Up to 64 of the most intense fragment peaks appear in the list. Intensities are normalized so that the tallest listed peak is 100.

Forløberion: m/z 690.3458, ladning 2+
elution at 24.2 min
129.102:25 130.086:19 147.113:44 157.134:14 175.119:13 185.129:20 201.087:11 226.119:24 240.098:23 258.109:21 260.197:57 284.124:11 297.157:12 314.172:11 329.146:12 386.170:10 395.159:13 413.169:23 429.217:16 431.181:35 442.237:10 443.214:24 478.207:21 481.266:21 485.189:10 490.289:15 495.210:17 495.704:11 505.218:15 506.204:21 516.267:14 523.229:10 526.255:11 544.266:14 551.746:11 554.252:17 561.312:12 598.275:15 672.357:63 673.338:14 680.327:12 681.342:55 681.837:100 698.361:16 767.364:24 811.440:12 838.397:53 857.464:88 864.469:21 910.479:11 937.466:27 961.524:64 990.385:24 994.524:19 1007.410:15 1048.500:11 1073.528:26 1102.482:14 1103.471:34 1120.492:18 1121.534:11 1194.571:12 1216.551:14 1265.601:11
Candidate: QEQHPEEELIK
How sure: high
Not ruled out: n/a
PTMs: none
From protein: Spectrin alpha chain, non-erythrocytic 1 (SPTAN1, Q13813)
Position in protein: 217-227
Observed mass: 1378.677 Da
Residues the ladder does not order: Q1-E2, P5-E8
Identified fragments: 147.113 [y1+ +K], 260.197 [y2+ +I], 857.464 [y7+], 994.524 [y8+ +H], 258.109 [b2+ +QE], 386.170 [b3+ +Q], 523.229 [b4+ +H], 1007.410 [b8+], 1120.492 [b9+ +L], 129.102 [y1-H2O+], 130.086 [y1-NH3+], 240.098 [b2-H2O+], 505.218 [b4-H2O+], 506.204 [b4-NH3+], 990.385 [b8-NH3+], 1102.482 [b9-H2O+], 1103.471 [b9-NH3+], 551.746 [b9-H2O++], 1216.551 [b10-NH3+], 681.342 [parent-H2O++], 681.837 [parent-NH3++], 485.189 [internal-PEEE], 598.275 [internal-PEEEL]

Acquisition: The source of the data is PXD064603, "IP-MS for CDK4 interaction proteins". The sample under study is from Homo sapiens. Conditions of this sample: strain: HEK-293T; material: cells; genotype: Flag empty vector; treatment: anti-Flag immunoprecipitation; time: 48 h after transfection; extract: Flag M2-agarose pull-down, SDS-PAGE. Proteins were cut into peptides with trypsin. Mass spectrometer: Orbitrap Fusion Lumos. Fragmentation method: HCD.